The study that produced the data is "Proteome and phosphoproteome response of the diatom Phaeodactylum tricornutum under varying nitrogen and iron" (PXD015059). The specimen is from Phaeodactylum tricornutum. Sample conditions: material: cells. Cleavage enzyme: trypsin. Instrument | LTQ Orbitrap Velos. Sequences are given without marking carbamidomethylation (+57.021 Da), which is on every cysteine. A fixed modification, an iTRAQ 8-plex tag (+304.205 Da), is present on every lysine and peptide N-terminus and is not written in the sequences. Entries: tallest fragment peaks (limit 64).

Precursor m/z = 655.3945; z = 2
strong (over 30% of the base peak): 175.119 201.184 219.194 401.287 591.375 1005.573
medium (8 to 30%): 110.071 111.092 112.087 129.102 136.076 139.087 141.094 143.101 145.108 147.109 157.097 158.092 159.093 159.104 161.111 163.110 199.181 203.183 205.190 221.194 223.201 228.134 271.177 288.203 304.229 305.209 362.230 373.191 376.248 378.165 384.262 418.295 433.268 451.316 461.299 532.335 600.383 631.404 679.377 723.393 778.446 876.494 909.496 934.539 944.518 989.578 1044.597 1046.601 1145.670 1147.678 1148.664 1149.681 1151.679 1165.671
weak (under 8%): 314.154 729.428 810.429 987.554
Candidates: {"AGVVYDLLR": 0.99}
Precursor mass error: +2.8 ppm
Explained intensity: 35%
From protein: Chloride channel protein (PHATRDRAFT_52412, B7G775)
Residues: 516-524
Taxon: Phaeodactylum tricornutum
Order not fixed by the main ion series: Y5-D6
Peak identities: {"175.119": "y1", "288.203": "y2", "401.287": "y3", "679.377": "y5", "778.446": "y6", "934.539": "y8", "376.248": "b1", "433.268": "b2", "532.335": "b3", "631.404": "b4", "909.496": "b6", "158.092": "y1-NH3", "271.177": "y2-NH3", "384.262": "y3-NH3", "378.165": "int(VYD)", "112.087": "immonium R-NH3", "136.076": "immonium Y"}